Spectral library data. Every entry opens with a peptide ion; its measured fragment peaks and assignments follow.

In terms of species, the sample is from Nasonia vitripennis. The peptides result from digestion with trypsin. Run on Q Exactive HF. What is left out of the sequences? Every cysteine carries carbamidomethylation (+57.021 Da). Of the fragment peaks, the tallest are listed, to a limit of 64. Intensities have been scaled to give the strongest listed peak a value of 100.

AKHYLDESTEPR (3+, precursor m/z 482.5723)
102.055|14 (immonium E);110.071|28 (immonium H);120.081|20;129.102|100;129.113|4 (immonium R)
130.087|19;136.076|26 (immonium Y);136.086|5;147.113|34;161.091|4
166.086|17;173.092|13;173.128|24;175.119|21 (y1);200.139|6 (b2)
201.087|6;201.123|6;203.102|5;226.120|9;230.078|4
233.165|21;243.108|5;253.092|13;255.145|4 (y2-NH3);261.157|6
270.180|4;272.171|31 (y2);301.130|4;302.500|5;336.098|4
383.737|4;386.204|4;414.241|4;416.214|5;450.575|4
454.277|5;473.226|4;473.728|5 (y8++);489.227|11;502.259|14 (y4)
509.230|5;517.301|4;539.305|4;545.269|12;553.278|11
557.304|5;568.359|18;581.294|22;589.288|17 (y5);591.291|5
601.815|25;613.334|5 (b5);622.302|6;623.292|4;623.791|4 (y10++)
643.318|4;685.306|9;712.440|9;775.376|5;777.363|11
832.365|14;850.384|6;862.410|4;890.439|4
P(correct): 99%

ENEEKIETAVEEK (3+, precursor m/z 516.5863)
129.102|100 (y1-H2O);130.049|5;130.086|10 (y1-NH3);136.076|7;147.112|20 (y1)
175.118|4;181.060|3;183.112|4;185.128|2;197.165|8
201.123|13;209.055|4;223.107|3;224.175|3;225.158|3
226.082|10 (b2-H2O);229.117|10;240.135|8;242.186|8;244.092|3 (b2)
257.159|3;258.144|13 (y2-H2O);275.171|7;276.154|12 (y2);338.096|3
343.233|4;345.223|2;346.181|2;355.122|4 (b3-H2O);387.185|11 (y3-H2O)
388.254|3;405.197|9 (y3);459.267|7;482.255|3;484.165|3 (b4-H2O)
498.807|2;504.266|18 (y4);507.317|6;507.819|13;508.311|5
508.739|4;575.301|15 (y5);588.310|8 (y10++);643.824|6 (y11-H2O++);644.398|3
659.373|2;676.347|18 (y6);689.338|7;689.393|6;703.336|11
707.343|3;708.317|4;725.347|7 (b6-H2O);745.415|5;757.484|7
787.386|6 (y7-H2O);790.467|36;804.385|17;854.386|4 (b7-H2O);885.536|4
903.555|21;905.403|5;918.473|5 (y8);919.406|13
P(correct): 99%

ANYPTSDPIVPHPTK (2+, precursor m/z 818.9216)
129.102|41 (y1-H2O);130.065|5;130.086|6 (y1-NH3);136.076|48 (immonium Y);138.054|5
141.066|3;147.113|18 (y1);169.060|14 (b2-NH3);171.113|11 (internal-PT-CO);175.119|15
183.148|4;186.088|90 (b2);199.108|18 (internal-PT);204.134|5;213.085|5 (internal-DP)
235.118|12 (internal-PH);240.133|4;258.145|4;261.124|6 (internal-YP);268.130|6 (internal-PTS-H2O)
283.143|4;286.140|4 (internal-PTS);304.127|5;321.155|5 (a3);345.213|58 (y3)
349.150|19 (b3);383.154|6;401.166|61 (internal-PTSD);403.230|4;464.258|4 (y4-H2O)
544.324|6 (internal-PIVPH);561.317|4 (y5-H2O);564.226|17;579.233|5;579.325|91 (y5)
644.735|4;644.848|63 (y12++);678.393|7 (y6);703.856|4;710.367|15
726.380|36 (y13++);732.304|4;754.354|4;755.465|6;785.404|4
785.914|17;787.383|6;801.386|6;809.395|6;810.384|5
813.392|5;842.507|4;874.435|5;888.530|100 (y8);944.483|12
1003.560|25 (y9);1090.589|32 (y10);1108.563|5;1191.637|20 (y11);1193.616|4
1263.536|4;1270.673|5 (y12-H2O);1288.688|75 (y12);1416.987|4
P(correct): 99%

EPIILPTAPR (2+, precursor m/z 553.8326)
84.045|4 (immonium E-H2O);84.081|8;86.097|90 (immonium L/I);87.056|2;101.071|3
102.055|4 (a1);104.053|3;110.071|5;120.081|15;129.102|14
130.065|1;130.086|3;136.076|6;143.118|2;145.097|6 (internal-TA-CO)
147.113|7;157.133|8;159.076|5;159.090|1;171.112|2
173.092|3 (internal-TA);173.128|1;175.119|6 (y1);181.097|4;183.112|1
183.149|3 (internal-PI-CO);185.128|3;185.165|1;187.071|4;187.144|2
189.087|3;199.108|6 (a2);199.180|20 (internal-II-CO);201.123|4;209.091|7 (b2-H2O)
211.144|5 (internal-PI);217.082|3;218.150|4;227.103|3 (b2);227.175|7 (internal-II)
233.165|3;255.143|5 (y2-NH3);261.159|2;271.157|10 (y5++);272.172|4 (y2)
294.181|16;322.175|6 (b3-H2O);324.228|3 (internal-PII);340.187|3 (b3);407.264|37
432.245|2;435.259|20 (b4-H2O);444.254|3 (y4);453.272|3 (b4);523.296|3 (y5-H2O)
524.289|3;532.274|1;539.243|2;541.309|100 (y5);604.293|6
654.393|41 (y6);767.478|19 (y7);771.399|3;880.563|7 (y8)
P(correct): 99%